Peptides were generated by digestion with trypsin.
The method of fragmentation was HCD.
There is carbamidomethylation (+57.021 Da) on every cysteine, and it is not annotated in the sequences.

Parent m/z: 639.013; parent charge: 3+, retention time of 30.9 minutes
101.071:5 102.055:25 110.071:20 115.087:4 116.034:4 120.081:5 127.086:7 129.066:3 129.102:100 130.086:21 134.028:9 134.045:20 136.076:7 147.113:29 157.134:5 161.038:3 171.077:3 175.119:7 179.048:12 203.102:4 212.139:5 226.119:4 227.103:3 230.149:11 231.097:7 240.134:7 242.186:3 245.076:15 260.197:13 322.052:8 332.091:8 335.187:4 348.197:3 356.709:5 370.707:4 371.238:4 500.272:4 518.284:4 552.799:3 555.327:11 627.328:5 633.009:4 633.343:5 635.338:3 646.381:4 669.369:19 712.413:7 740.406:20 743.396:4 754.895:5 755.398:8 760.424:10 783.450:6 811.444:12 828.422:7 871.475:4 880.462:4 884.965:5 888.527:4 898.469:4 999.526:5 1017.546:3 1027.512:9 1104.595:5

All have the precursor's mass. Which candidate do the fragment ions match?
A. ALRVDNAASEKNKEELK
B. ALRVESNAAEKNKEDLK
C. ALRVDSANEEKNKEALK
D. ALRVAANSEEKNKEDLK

Option: A; peptide: ALRVDNAASEKNKEELK. b and y ions matched: 20 for A, 4 for B, 5 for C and 5 for D.

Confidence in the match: confident, 99%
Peaks accounted for:
147.11 → y_1
260.20 → y_2
518.28 → y_4
646.38 → y_5
760.42 → y_6
888.53 → y_7
1017.55 → y_8
1104.60 → y_9
552.80 → y_9++
555.33 → b_5
669.37 → b_6
335.19 → b_6++
740.41 → b_7
370.71 → b_7++
811.44 → b_8
898.47 → b_9
1027.51 → b_10
635.34 → b_12++
828.42 → b_15++
884.97 → b_16++
129.10 → y_1-H2O
130.09 → y_1-NH3
242.19 → y_2-H2O
500.27 → y_4-H2O
743.40 → y_6-NH3
212.14 → b_4-NH3++
880.46 → b_9-H2O
754.90 → b_14-H2O++
755.40 → b_14-NH3++
157.13 → a_2
712.41 → a_7
783.45 → a_8
999.53 → a_10
633.01 → parent-H2O+++
633.34 → parent-NH3+++
102.06 → imm. E